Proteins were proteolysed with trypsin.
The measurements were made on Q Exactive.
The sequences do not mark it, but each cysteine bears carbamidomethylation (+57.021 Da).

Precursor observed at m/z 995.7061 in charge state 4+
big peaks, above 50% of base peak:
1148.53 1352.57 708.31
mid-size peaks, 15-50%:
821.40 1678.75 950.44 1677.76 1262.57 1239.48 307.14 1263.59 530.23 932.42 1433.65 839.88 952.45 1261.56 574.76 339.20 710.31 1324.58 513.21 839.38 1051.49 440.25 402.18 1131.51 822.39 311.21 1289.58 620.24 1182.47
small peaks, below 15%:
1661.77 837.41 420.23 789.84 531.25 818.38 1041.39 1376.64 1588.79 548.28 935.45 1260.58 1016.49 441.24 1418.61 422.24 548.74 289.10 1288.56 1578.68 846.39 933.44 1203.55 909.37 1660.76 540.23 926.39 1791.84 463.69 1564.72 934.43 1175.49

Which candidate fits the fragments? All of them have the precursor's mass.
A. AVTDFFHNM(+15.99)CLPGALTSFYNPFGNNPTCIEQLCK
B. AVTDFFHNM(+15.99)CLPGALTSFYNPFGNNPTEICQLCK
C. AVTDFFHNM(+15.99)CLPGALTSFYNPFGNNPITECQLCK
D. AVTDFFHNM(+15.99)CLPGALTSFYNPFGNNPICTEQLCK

Answer: B
Looking at matched b and y ions, we get 18 for A, 20 for B, 18 for C and 17 for D.

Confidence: 99%
Marked peaks:
CQ internal: 289.10
y2: 307.14
LPGA internal: 339.20
ICQ internal: 402.18
y3: 420.23
PGALT internal: 440.25
PTEI internal: 441.24
PFGNN internal: 530.23
y4-NH3: 531.25
b9++: 540.23
y4: 548.28
y9++: 574.76
b10++: 620.24
y5: 708.31
b7: 818.38
y6: 821.40
y14++: 839.38
y14++ iso1: 839.88
b8: 932.42
y7: 950.44
y8: 1051.49
y9-NH3: 1131.51
y9: 1148.53
b10-CH4SO: 1175.49
b10: 1239.48
y10: 1262.57
a11: 1324.58
b11: 1352.57
y11: 1376.64
y12: 1433.65
y14-NH3: 1660.76
y14: 1677.76
y14 iso1: 1678.75
b16: 1791.84